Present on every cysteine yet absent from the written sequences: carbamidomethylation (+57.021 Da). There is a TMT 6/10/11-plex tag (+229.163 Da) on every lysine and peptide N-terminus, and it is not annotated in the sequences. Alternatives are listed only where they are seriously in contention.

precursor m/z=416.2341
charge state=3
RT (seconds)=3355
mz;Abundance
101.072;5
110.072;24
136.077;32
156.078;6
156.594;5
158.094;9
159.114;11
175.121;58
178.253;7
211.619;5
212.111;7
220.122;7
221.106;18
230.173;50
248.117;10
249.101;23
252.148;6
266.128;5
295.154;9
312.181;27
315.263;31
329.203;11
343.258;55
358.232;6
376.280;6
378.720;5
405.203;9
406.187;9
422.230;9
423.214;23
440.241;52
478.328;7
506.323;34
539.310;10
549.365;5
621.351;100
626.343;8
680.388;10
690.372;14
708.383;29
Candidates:
1. IYDSVQHR: very strong
PTMs: only the fixed ones
Monoisotopic mass: 1245.6669 Da
Mass error: +10.9 ppm
Matched intensity: 81%
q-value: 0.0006
Species: Desulfitobacterium hafniense
Precursor neutral mass: 1245.680 Da
Specificity: one end was not made by the enzyme
Fragment matches: b3 = 621.351, y1 = 175.121, b1 = 343.258, y3 = 440.241, whole tag = 230.173, b2 = 506.323, immonium Y = 136.077, a1 = 315.263, b4 = 708.383, y2 = 312.181, immonium H = 110.072, y3-NH3 = 423.214, b4-H2O = 690.372, a4 = 680.388, y4 = 539.310, y2-NH3 = 295.154, y1-NH3 = 158.094, y3-H2O = 422.230, y5 = 626.343, y3-NH3²⁺ = 212.111, a2 = 478.328, internal-QH = 266.128, y2²⁺ = 156.594, immonium Q = 101.072

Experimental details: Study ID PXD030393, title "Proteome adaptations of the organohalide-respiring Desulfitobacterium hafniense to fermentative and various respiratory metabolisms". The sample is from Desulfitobacterium hafniense DCB-2. Sample details: strain: DCB-2; material: cells; extract: OFF-Gel peptide fraction; fraction: 10. The protease used was trypsin. MS instrument: Orbitrap Fusion Lumos | fragmentation: HCD.